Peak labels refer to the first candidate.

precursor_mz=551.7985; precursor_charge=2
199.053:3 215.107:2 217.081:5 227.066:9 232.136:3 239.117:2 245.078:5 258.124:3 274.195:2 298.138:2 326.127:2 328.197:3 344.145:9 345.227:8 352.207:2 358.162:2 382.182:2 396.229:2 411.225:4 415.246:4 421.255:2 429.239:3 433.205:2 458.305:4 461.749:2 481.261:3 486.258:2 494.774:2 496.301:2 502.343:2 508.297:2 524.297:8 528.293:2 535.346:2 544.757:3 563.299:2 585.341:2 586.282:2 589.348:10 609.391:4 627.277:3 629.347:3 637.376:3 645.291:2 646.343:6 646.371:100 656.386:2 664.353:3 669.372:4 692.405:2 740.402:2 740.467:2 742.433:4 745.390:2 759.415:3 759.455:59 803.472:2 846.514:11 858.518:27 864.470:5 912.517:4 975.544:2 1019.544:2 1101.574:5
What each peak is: 232.136 = y2 +GR | 345.227 = y3 +I | 458.305 = y4 +I | 589.348 = y5 +M | 646.371 = y6 +G | 759.455 = y7 +I | 858.518 = y8 +V | 245.078 = b2 +ED | 344.145 = b3 +V | 645.291 = b6 +IGM | 328.197 = y3-NH3 | 629.347 = y6-NH3 | 742.433 = y7-NH3 | 421.255 = y8-NH3++ | 227.066 = b2-H2O | 627.277 = b6-H2O | 217.081 = a2
Sequence: EDVIGMIIGR - confident
PTMs: none; Chemical formula: C47H83N13O15S; Bond coverage: 7 of 9; Order taken from the database: E1-D2, G9-R10

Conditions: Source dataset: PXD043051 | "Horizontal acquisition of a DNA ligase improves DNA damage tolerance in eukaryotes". The analysed material came from Adineta vaga. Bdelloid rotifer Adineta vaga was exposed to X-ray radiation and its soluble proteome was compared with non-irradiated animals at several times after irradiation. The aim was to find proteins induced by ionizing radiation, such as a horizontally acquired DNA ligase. Conditions of this sample: material: whole animal soluble protein extract. The sample was digested using trypsin. Instrument: timsTOF Pro.